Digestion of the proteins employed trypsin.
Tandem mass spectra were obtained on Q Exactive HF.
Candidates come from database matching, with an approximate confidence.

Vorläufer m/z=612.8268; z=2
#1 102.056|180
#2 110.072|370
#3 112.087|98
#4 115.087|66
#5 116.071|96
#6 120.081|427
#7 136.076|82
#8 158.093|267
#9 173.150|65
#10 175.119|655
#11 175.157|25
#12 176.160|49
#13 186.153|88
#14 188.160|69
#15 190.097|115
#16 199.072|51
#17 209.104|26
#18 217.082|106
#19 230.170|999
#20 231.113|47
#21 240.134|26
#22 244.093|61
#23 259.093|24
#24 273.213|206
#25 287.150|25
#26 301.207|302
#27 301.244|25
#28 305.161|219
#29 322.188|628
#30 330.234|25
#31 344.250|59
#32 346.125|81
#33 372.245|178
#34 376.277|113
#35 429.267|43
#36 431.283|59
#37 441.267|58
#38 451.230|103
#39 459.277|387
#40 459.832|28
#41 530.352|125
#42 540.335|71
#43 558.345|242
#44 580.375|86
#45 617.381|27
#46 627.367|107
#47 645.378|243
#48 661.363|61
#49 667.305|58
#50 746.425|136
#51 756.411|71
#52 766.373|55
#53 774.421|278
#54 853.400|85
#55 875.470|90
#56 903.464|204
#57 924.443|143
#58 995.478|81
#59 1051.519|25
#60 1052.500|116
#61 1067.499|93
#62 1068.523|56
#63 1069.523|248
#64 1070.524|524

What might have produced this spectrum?
  [TMT6plex]-AASVSEEFR - 0.99

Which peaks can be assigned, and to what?
175.12 → y1
322.19 → y2
451.23 → y3
667.31 → y5
766.37 → y6
853.40 → y7
924.44 → y8
301.21 → b1
372.25 → b2
459.28 → b3
558.35 → b4
645.38 → b5
774.42 → b6
903.46 → b7
158.09 → y1-NH3
305.16 → y2-NH3
441.27 → b3-H2O
540.34 → b4-H2O
627.37 → b5-H2O
756.41 → b6-H2O
273.21 → a1
344.25 → a2
431.28 → a3
530.35 → a4
617.38 → a5
746.43 → a6
875.47 → a7
199.07 → int SE-H2O
217.08 → int SE
259.09 → int EE
346.13 → int SEE
102.06 → immonium E
112.09 → immonium R-NH3
120.08 → immonium F
230.17 → tag ion

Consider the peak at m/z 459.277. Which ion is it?
The m/z 459.277 peak is b3, meaning the first 3 residues (AAS), charge 1+.